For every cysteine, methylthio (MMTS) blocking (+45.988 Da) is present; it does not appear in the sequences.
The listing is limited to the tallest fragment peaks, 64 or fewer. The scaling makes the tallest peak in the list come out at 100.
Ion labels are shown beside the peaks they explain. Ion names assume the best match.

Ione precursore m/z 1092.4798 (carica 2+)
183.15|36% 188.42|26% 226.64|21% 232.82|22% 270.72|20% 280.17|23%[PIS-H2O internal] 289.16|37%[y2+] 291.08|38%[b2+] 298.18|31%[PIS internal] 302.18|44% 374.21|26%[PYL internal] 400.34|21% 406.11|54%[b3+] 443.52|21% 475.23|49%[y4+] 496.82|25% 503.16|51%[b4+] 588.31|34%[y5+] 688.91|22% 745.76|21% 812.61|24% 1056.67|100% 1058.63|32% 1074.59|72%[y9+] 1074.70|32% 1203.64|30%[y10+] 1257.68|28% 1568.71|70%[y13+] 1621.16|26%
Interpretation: (+27.99)-CIDPISCEEPYLLIGENR, probability 0.90
Mods: formylation on the N-terminus
Chemical formula: C92H146N22O31S4
Theoretical neutral mass: 2182.9407 Da
Cleavages seen: 9 of 17
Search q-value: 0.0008
From protein: Fibulin-5 (Fbln5, Q9WVH9)
Position in protein: 314-331
Species: Mus musculus

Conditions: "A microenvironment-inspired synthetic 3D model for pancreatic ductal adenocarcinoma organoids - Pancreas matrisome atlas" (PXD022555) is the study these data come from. Sample: Mus musculus. Recorded for this sample: strain: C57BL/6; material: pancreas; health: normal; extract: extracellular matrix proteins. Proteins were proteolysed with trypsin. The measurements were made on Q Exactive HF-X.